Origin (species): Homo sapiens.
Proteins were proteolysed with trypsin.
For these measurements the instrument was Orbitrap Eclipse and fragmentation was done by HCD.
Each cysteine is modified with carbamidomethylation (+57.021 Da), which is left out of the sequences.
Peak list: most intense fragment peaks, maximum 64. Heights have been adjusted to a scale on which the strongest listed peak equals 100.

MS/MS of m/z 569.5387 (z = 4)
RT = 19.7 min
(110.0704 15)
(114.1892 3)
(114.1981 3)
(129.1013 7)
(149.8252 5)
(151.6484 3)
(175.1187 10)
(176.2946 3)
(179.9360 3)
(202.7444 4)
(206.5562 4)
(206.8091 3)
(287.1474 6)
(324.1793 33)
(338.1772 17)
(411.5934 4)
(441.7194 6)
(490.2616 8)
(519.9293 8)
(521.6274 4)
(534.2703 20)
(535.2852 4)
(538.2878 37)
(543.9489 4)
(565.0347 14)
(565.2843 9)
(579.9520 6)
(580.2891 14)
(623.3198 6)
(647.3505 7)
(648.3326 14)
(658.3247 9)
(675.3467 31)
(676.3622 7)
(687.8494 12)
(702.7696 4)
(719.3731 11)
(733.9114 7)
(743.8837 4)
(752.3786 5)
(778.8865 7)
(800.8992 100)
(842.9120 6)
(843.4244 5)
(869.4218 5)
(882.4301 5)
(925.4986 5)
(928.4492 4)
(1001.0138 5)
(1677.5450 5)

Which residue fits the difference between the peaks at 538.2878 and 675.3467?
Gap of 137.0589 observed, consistent with residue mass 137.0589 for histidine (H).

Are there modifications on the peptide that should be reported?
No reportable modification.

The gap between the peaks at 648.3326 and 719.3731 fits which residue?
They sit 71.0405 apart, and that matches alanine (A) (residue mass 71.0371).

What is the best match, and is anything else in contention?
{"FRPHHPEERPTTAAGTSLDR": "high, 99%"}

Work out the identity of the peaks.
110.0704: immonium H, 175.1187: y(1), 287.1474: b(2)-NH3, 338.1772: b(5)++, 490.2616: y(4), 534.2703: y(15)+++, 538.2878: b(4), 565.0347: parent-H2O++++, 565.2843: parent-NH3++++, 579.9520: y(16)+++, 623.3198: y(12)++, 647.3505: a(5), 648.3326: y(6), 658.3247: b(5)-NH3, 675.3467: b(5), 687.8494: y(13)++, 719.3731: y(7), 752.3786: y(14)++, 778.8865: b(13)++, 800.8992: y(15)++, 842.9120: b(15)++, 869.4218: y(16)++, 928.4492: b(17)-NH3++

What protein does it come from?
Glypican-4 (GPC4, O75487), residues 365 to 384.

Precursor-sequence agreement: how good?
Theoretical m/z = 569.5386, thus error = +0.1 ppm.